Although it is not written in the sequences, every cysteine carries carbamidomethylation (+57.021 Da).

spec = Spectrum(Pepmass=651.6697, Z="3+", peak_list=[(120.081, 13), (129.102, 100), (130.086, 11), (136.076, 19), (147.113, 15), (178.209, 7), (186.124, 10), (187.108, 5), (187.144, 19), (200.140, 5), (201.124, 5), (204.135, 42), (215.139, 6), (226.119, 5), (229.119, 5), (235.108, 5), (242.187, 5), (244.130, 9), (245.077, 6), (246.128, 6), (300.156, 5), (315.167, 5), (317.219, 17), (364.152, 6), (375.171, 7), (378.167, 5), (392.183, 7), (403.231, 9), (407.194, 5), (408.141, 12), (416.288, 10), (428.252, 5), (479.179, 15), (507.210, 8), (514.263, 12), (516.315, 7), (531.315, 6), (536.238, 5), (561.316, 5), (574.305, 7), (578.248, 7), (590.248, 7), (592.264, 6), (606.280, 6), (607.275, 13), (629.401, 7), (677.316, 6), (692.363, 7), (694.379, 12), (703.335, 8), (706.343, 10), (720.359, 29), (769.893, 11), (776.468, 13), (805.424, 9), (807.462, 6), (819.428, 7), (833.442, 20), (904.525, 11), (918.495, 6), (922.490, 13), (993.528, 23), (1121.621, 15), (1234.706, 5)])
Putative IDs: no reliable match
Observed mass: 1951.987 Da

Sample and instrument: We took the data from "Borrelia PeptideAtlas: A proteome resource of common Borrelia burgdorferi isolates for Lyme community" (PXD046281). The biological source of the sample is Borreliella burgdorferi. The sample: run type: fraction series; strain: B31-5A4; extract: total proteome, high pH reversed-phase fractionation; fraction: fraction 7.